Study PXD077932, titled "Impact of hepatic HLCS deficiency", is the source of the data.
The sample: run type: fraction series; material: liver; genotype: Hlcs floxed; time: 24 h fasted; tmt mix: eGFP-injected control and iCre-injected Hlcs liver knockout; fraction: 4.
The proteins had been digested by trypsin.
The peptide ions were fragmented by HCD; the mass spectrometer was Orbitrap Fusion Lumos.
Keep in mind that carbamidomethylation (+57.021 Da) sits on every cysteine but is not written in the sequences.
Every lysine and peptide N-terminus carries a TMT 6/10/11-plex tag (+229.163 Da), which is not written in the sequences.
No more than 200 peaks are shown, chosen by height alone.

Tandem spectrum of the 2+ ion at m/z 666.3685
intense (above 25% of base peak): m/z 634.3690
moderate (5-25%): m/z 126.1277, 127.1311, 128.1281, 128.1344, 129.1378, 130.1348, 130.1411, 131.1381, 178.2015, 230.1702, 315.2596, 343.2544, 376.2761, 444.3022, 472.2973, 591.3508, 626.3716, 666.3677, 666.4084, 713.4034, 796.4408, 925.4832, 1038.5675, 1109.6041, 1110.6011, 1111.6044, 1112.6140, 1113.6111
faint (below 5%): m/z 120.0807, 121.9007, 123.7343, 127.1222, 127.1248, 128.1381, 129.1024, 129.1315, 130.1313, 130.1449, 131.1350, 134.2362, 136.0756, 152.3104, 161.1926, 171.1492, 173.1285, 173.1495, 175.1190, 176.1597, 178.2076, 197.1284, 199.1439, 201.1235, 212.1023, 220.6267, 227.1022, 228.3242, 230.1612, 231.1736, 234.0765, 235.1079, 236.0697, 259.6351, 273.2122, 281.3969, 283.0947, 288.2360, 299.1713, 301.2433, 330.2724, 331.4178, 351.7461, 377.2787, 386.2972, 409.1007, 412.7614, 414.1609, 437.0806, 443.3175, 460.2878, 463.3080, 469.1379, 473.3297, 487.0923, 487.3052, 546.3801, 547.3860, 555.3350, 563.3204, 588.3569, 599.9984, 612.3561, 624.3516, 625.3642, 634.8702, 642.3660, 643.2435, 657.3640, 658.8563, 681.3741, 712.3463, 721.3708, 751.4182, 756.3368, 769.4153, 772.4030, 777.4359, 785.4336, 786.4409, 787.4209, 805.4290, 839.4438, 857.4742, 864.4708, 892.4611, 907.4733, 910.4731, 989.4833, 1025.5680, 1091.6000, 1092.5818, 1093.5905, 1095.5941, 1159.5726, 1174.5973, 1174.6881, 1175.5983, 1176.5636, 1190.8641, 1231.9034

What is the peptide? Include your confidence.
LEM(+15.99)SYSK (confident)

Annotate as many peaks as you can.
126.1277 = reporter ion | 127.1222 = reporter ion | 127.1248 = reporter ion | 127.1311 = reporter ion | 128.1281 = reporter ion | 128.1344 = reporter ion | 128.1381 = reporter ion | 129.1315 = reporter ion | 129.1378 = reporter ion | 130.1313 = reporter ion | 130.1348 = reporter ion | 130.1411 = reporter ion | 130.1449 = reporter ion | 131.1350 = reporter ion | 131.1381 = reporter ion | 136.0756 = Y immonium | 230.1702 = tag ion | 231.1736 = tag ion 13C | 315.2596 = a1+ | 343.2544 = b1+ | 376.2761 = y1+ | 377.2787 = y1+ 13C | 444.3022 = a2+ | 463.3080 = y2+ | 472.2973 = b2+ | 555.3350 = b3-CH4SO+ | 626.3716 = y3+ | 634.3690 = parent-CH4SO++ | 634.8702 = parent-CH4SO++ 13C | 642.3660 = b4-CH4SO+ | 657.3640 = parent-H2O++ | 666.3677 = parent++ | 713.4034 = y4+ | 796.4408 = y5-CH4SO+ | 805.4290 = b5-CH4SO+ | 892.4611 = b6-CH4SO+ | 925.4832 = y6-CH4SO+ | 989.4833 = y6+

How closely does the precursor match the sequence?
theoretical_mz=666.3677; error=+1.2 ppm.

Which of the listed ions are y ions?
y1, y2, y3, y4 and y6.

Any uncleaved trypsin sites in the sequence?
Zero.